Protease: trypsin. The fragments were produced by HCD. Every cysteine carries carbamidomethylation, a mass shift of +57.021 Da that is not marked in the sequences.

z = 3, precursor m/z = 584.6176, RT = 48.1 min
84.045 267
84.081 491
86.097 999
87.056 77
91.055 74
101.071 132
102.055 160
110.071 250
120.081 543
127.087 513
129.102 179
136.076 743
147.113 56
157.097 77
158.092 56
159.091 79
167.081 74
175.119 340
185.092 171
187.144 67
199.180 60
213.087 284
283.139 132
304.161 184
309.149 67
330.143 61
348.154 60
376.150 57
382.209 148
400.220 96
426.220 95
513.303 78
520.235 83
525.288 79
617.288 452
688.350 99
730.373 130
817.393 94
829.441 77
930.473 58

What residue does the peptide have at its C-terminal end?
It is arginine (R).

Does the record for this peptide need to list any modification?
No modifications to list.

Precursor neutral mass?
Subtract 1.00728 from the m/z and multiply the result by 3: 1750.831 Da.

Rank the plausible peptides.
YPDVPSYLEYVHNR (99%)

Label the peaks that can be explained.
E-H2O immonium (84.045) | L/I immonium (86.097) | N immonium (87.056) | E immonium (102.055) | H immonium (110.071) | Y immonium (136.076) | y1-NH3 (158.092) | y1 (175.119) | a3 (348.154) | b3 (376.150) | y3 (426.220) | y4 (525.288) | y5 (688.350) | y6 (817.393) | y7 (930.473)

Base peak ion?
m/z 86.097, ion L/I immonium, the immonium ion of leucine or isoleucine.

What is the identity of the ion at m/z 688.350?
m/z 688.350 represents y5, namely the last 5 residues (YVHNR), charge 1+.